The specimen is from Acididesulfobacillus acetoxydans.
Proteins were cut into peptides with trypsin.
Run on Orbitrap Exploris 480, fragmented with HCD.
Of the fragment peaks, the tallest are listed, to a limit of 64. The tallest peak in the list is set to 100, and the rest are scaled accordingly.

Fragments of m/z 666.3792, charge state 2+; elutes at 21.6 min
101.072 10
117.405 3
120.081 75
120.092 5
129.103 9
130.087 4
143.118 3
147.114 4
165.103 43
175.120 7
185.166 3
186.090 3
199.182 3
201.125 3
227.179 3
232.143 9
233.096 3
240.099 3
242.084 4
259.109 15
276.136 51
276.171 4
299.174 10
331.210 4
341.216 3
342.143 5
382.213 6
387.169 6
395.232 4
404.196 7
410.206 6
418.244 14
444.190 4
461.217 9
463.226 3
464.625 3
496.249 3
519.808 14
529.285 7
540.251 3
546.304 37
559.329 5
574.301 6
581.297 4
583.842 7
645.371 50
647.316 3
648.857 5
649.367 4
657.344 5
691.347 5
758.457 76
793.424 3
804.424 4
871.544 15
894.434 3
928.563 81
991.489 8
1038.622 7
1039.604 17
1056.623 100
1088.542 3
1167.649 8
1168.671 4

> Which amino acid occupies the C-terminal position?
It is arginine (R).

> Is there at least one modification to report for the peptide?
Nope.

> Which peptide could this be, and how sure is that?
1. FQQGIIVQSVGR 99%

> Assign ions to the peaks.
175.120 [y1 +R] | 232.143 [y2 +G] | 331.210 [y3 +V] | 418.244 [y4 +S] | 546.304 [y5 +Q] | 645.371 [y6 +V] | 758.457 [y7 +I] | 871.544 [y8 +I] | 928.563 [y9 +G] | 1056.623 [y10 +Q] | 276.136 [b2 +FQ] | 404.196 [b3 +Q] | 461.217 [b4 +G] | 574.301 [b5 +I] | 1039.604 [y10-NH3] | 519.808 [y10-H2O++] | 1167.649 [y11-NH3] | 583.842 [y11-H2O++] | 259.109 [b2-NH3] | 387.169 [b3-NH3] | 444.190 [b4-NH3] | 186.090 [int(QG)] | 199.182 [int(II-CO)] | 227.179 [int(II)] | 299.174 [int(QGI)] | 101.072 [imm(Q)] | 120.081 [imm(F)]

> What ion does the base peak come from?
mz=1056.623; ion=y10; description=the last 10 residues (QGIIVQSVGR), charge 1+

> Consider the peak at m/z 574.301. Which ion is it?
m/z 574.301 is identified as b5, representing the first 5 residues (FQQGI), charge 1+.